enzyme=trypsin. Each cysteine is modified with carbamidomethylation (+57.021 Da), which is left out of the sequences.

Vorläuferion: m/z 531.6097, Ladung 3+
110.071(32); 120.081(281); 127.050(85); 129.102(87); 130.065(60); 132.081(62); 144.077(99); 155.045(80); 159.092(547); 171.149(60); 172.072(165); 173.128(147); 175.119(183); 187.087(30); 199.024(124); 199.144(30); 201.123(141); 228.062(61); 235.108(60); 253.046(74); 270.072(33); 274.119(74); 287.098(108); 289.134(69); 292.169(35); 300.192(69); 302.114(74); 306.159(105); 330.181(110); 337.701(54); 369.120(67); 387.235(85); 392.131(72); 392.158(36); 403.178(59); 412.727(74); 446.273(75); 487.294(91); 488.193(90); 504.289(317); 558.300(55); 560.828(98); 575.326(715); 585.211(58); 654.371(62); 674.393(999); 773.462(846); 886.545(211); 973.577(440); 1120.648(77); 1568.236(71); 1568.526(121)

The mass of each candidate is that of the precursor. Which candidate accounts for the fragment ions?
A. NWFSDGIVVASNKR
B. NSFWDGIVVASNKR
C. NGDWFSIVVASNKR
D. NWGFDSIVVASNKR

C, sequence NGDWFSIVVASNKR.

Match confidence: firm, 99%
Peak labels: y1 (175.119), y4 (504.289), y5 (575.326), y6 (674.393), y6^2 (337.701), y7 (773.462), y7^2 (387.235), y8 (886.545), y9 (973.577), y9^2 (487.294), y10 (1120.648), y10^2 (560.828), b2 (172.072), b3 (287.098), y5-17 (558.300), b2-17 (155.045), b3-17 (270.072), a2 (144.077), int(VV-28) (171.149), int(SI-28) (173.128), int(VV) (199.144), int(SI) (201.123), int(FS) (235.108), int(DW-28) (274.119), int(SIV) (300.192), int(DW) (302.114), F immonium (120.081), W immonium (159.092)